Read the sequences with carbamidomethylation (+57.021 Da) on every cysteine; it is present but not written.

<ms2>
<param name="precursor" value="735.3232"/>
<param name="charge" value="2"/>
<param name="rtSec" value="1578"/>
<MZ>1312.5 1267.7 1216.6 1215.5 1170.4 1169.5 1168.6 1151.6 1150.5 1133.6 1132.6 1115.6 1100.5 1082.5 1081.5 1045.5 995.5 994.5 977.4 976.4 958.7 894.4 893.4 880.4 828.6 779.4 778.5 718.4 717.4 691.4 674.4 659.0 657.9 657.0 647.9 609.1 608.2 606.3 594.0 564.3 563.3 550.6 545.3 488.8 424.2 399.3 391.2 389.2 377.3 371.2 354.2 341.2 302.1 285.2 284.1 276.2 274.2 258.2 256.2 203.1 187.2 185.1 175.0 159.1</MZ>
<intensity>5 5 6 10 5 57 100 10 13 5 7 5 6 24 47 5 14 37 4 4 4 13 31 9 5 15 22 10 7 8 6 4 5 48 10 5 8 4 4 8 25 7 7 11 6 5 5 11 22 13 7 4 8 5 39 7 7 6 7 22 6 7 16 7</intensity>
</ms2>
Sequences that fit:
* DSVSSTDSQWTEK (confidence 99%)
Share of listed intensity explained: 72%; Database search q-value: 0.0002; Residues the ladder does not order: D1-S2, E12-K13
Annotation: 159.1 is Imm-W | 175.0 is a2 | 185.1 is b2-H2O | 203.1 is b2 | 258.2 is y2-H2O | 274.2 is a3 | 276.2 is y2 | 284.1 is b3-H2O | 302.1 is b3 | 371.2 is b4-H2O | 377.3 is y3 | 389.2 is b4 | 488.8 is y8-H2O²⁺ | 545.3 is y4-H2O | 563.3 is y4 | 564.3 is y4 iso1 | 691.4 is y5 | 778.5 is y6 | 779.4 is b8 | 893.4 is y7 | 894.4 is y7 iso1 | 976.4 is y8-H2O | 994.5 is y8 | 995.5 is y8 iso1 | 1081.5 is y9 | 1082.5 is y9 iso1 | 1150.5 is y10-H2O | 1151.6 is y10-H2O iso1 | 1168.6 is y10 | 1169.5 is y10 iso1 | 1267.7 is y11

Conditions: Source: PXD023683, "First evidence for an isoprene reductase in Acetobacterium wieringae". The peptides come from proteins digested with trypsin. Instrument used: Orbitrap Fusion Lumos. Fragmentation used: HCD. Low-resolution MS/MS; allow 0.5 m/z on fragment masses.